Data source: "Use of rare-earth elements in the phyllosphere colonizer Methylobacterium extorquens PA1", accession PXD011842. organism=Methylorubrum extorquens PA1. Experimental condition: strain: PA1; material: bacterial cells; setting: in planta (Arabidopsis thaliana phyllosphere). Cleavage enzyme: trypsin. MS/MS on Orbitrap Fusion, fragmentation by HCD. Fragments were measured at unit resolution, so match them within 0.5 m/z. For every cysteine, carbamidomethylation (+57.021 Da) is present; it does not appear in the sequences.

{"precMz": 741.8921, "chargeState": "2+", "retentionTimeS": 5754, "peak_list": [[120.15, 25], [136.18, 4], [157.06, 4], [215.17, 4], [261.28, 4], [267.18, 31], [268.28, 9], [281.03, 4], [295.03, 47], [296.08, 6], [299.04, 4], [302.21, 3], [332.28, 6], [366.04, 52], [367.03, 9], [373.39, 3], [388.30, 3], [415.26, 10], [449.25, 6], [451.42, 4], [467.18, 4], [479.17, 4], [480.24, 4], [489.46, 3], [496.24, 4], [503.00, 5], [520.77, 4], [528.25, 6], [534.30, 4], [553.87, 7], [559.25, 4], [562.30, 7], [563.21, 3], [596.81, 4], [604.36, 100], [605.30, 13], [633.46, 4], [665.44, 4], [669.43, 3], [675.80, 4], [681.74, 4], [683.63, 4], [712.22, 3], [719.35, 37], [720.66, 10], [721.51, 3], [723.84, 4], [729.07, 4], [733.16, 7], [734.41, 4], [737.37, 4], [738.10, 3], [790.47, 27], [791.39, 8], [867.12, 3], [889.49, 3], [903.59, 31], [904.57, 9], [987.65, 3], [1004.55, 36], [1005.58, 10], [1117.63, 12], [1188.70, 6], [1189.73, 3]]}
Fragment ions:
  157.06 y1-H2O
  215.17 y2-NH3
  267.18 a2
  295.03 b2
  366.04 b3
  367.03 b3 M+1
  479.17 b4
  562.30 b5-H2O
  604.36 y5
  605.30 y5 M+1
  665.44 a6
  719.35 y6
  790.47 y7
  791.39 y7 M+1
  903.59 y8
  904.57 y8 M+1
  1004.55 y9
  1005.58 y9 M+1
  1117.63 y10
  1188.70 y11
  1189.73 y11 M+1
Top hit: FFALTLADPFQGR
Reliability: near certain, 99%
Molecular formula: C71H103N17O18; Cleavages seen: 7 of 12; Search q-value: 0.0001; Source protein: Tungsten-containing formylmethanofuran dehydrogenase, subunit B (Mext_1827, A0ABF7PFG9); Precursor neutral mass: 1481.770 Da; Residues the ladder does not order: P9-R13